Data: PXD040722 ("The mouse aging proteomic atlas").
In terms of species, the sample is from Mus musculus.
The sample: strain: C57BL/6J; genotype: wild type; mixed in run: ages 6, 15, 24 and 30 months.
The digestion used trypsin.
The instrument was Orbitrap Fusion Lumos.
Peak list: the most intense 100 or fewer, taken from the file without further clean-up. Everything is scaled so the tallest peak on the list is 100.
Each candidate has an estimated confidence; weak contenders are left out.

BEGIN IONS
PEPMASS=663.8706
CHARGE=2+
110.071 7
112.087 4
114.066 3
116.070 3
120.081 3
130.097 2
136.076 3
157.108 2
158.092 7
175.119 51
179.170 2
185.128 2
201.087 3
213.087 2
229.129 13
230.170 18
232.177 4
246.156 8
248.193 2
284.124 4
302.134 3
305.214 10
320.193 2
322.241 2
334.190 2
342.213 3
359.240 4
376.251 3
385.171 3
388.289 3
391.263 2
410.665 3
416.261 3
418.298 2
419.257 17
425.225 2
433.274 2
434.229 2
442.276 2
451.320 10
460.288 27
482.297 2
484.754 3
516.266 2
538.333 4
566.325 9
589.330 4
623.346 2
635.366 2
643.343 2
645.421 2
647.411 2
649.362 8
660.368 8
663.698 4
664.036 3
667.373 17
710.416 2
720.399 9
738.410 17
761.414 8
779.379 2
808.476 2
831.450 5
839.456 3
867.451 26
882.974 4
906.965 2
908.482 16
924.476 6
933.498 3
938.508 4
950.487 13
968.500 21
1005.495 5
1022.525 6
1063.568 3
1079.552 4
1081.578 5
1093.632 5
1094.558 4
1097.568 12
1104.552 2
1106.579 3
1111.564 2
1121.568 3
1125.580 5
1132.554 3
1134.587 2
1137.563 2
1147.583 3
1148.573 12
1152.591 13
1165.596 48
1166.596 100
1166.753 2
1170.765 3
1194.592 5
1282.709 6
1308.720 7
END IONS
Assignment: [TMTpro]-NFTAETIAR 99%
Precursor mass error: +0.2 ppm
Intensity explained: 47%
Backbone bonds with an ion: 8 of 8
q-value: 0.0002
Protein: Sorting nexin-21 (Snx21, Q3UR97)
Species: Mus musculus
Observed mass: 1325.727 Da
Peak annotations: y_1+ 175.119, y_4+ 460.288, b_5+ 867.451, b_6+ 968.500, b_3+ 667.373, b_1+ 419.257, b_4+ 738.410, y_8+ 908.482, y_2-NH3+ 229.129, b_6-H2O+ 950.487, tag ion 305.214, b_4-H2O+ 720.399, b_2+ 566.325, b_3-H2O+ 649.362, y_7+ 761.414, y_2+ 246.156, y_6+ 660.368, y_1-NH3+ 158.092, b_7+ 1081.578, y_3+ 359.240, internal-TAE-H2O 284.124, Imm-R-NH3 112.087, y_5+ 589.330, a_2+ 538.333, internal-AE 201.087, a_5+ 839.456, internal-TAE 302.134, y_3-NH3+ 342.213, Imm-F 120.081, b_7-H2O+ 1063.568, y_4-H2O+ 442.276, a_1+ 391.263, y_1-H2O+ 157.108, a_4+ 710.416, y_6-NH3+ 643.343, internal-IA 185.128